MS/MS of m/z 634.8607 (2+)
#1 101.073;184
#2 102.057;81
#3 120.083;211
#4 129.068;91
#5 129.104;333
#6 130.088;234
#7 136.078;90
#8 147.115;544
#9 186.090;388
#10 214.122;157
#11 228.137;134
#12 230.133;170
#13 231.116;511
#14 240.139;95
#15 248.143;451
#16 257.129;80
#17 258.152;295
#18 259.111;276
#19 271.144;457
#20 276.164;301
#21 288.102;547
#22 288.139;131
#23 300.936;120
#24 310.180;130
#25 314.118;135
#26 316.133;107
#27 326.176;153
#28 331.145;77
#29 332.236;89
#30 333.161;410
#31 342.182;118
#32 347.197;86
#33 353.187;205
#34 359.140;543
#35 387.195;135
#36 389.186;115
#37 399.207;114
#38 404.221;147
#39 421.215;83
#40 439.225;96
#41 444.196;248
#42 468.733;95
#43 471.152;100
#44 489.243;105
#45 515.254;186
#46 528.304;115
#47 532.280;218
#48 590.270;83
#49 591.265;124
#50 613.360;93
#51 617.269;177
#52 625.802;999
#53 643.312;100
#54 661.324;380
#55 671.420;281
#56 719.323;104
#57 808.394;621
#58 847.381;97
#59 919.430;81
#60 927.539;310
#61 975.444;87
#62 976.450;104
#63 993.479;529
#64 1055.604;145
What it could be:
  [Carbamyl]-GLGAGAQPEIGKK [75%]
Observed mass: 1267.707 Da
Ion assignments:
ion	m/z
imm(Q)	101.073
imm(E)	102.057
y1-H2O	129.104
y1-NH3	130.088
y1	147.115
b2	214.122
b3	271.144
y3	332.236
b4	342.182
b5	399.207
y11++	528.304
y6	671.420
y9	927.539
y11	1055.604

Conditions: Sample details: material: bacterial cells; medium: meat simulation medium; time: exponential growth phase. Proteins were digested with trypsin. How were the spectra acquired? On Q Exactive HF-X, using HCD.